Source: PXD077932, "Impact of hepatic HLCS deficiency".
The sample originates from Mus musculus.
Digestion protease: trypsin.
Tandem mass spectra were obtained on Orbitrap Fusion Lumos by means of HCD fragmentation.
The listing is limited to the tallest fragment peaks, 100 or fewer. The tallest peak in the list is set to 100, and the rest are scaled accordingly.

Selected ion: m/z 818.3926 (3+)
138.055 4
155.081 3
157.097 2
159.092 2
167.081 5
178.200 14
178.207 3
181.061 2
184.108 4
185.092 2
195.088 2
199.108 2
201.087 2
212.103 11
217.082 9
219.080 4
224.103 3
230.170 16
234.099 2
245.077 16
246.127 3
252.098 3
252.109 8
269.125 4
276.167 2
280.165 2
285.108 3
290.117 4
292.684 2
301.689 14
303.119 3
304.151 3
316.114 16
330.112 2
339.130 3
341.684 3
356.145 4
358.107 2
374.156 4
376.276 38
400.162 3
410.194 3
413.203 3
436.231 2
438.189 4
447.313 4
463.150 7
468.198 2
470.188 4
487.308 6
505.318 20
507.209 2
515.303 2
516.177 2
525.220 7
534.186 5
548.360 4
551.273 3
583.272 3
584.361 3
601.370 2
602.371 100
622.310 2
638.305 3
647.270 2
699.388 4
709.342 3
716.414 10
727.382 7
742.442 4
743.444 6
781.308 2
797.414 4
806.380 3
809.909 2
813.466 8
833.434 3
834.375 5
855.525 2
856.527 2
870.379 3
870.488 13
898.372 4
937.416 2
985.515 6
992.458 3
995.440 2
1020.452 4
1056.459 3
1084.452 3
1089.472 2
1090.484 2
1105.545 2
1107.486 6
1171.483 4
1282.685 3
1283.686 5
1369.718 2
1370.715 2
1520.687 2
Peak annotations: 602.371 is y3, 376.276 is y1, 505.318 is y2, 245.077 is b2, 230.170 is intact tag, 316.114 is b3, 301.689 is y3^2+, 870.488 is y6, 212.103 is PN internal, 716.414 is y4, 217.082 is a2, 813.466 is y5, 252.109 is GGH internal, 463.150 is b4, 487.308 is y2-H2O, 1107.486 is b11-CH4SO, 985.515 is y7, 167.081 is SP-H2O internal, 834.375 is b9-CH4SO, 1283.686 is y10 isotope, 534.186 is b5, 219.080 is AM(ox) internal, 1171.483 is b11, 1020.452 is b10-CH4SO, 699.388 is y4-NH3, 290.117 is AM(ox)A internal, 898.372 is b9, 438.189 is GGHW internal, 184.108 is PN-CO internal, 269.125 is GPN internal, 470.188 is b5-CH4SO, 1282.685 is y10, 584.361 is y3-H2O, 413.203 is PSLD internal, 1084.452 is b10, 155.081 is GP internal, 1056.459 is a10, 870.379 is a9, 583.272 is b6-CH4SO, 185.092 is SP internal, 516.177 is b5-H2O, 159.092 is imm W, 1370.715 is y11 isotope, 195.088 is GH internal, 157.097 is SP-CO internal, 1369.718 is y11, 201.087 is EA internal, 647.270 is b6, 468.198 is GHWS internal, 292.684 is y3-H2O^2+
Sequence: DEAM(ox)AIGGHWSPSLDGPNPEK(tmt)
Confidence: very strong, 99%
Monoisotopic mass: 2452.1532 Da
Mass error: +1.1 ppm
Matched intensity: 73%
Bond coverage: 15 of 20
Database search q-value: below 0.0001
Protein's organism: Mus musculus